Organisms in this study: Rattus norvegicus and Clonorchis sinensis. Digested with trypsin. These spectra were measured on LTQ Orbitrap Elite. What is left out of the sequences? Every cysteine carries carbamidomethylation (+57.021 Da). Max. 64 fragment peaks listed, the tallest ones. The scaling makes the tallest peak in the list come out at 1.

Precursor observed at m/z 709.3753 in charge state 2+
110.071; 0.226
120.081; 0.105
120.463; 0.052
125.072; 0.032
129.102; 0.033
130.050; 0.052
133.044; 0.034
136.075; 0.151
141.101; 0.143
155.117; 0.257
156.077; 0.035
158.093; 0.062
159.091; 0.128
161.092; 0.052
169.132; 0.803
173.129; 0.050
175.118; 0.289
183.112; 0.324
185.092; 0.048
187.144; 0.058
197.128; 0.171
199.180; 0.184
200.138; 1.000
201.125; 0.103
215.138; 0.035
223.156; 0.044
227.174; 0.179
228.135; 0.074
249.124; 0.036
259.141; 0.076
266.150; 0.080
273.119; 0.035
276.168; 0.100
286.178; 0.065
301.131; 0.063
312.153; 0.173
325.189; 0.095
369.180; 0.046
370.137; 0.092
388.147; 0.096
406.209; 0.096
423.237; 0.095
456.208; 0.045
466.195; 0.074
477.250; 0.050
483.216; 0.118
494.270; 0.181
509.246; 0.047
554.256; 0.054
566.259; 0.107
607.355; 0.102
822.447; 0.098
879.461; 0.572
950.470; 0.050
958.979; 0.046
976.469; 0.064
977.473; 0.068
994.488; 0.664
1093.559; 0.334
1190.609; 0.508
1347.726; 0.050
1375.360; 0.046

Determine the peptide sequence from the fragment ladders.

Precursor record: m/z 709.3753 | charge 2+ | neutral mass 1416.736 Da.

y series from the C-terminal end, starting value H2O + H+ (19.018):
y1 175.118: +156.100 = R
y2 276.168: +101.050 = T
y3 423.237: +147.069 = F
y4 494.270: +71.033 = A
y5 607.355: +113.085 = L/I
y7 822.447: +215.092 = a gap that could be N + T, or Q + S
y8 879.461: +57.014 = G
y9 994.488: +115.027 = D
y10 1093.559: +99.071 = V
y11 1190.609: +97.050 = P
The whole peptide (MH+) lies 227.13 above the last y ion, matching a gap that could be A + R, or L/I + N, or Q + V

b-ion ladder, read starting at the N-terminus, from a single proton (1.007):
b2 228.135: +227.128 = a gap that could be A + R, or L/I + N, or Q + V
b3 325.189: +97.054 = P

That gives [227.128]PVDG[215.092]LAFTR; these steps do not settle the rest. Any L could be I.

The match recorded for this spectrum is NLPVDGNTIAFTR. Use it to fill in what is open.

Gap 227.128 -> NL (227.127)
Gap 215.092 -> NT (215.091)
Peptide mass: 1416.736 Da (calculated).

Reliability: 0.99
Peak annotations: 175.118: y1 | 276.168: y2 | 423.237: y3 | 494.270: y4 | 607.355: y5 | 822.447: y7 | 879.461: y8 | 994.488: y9 | 1093.559: y10 | 1190.609: y11 | 228.135: b2 | 325.189: b3 | 158.093: y1-NH3 | 259.141: y2-NH3 | 406.209: y3-NH3 | 477.250: y4-NH3 | 976.469: y9-H2O | 977.473: y9-NH3 | 200.138: a2 | 169.132: int PV-CO | 187.144: int TI-CO | 197.128: int PV | 215.138: int TI | 249.124: int FT | 273.119: int GNT | 286.178: int TIA | 312.153: int PVD | 388.147: int DGNT | 483.216: int PVDGN | 120.081: immonium F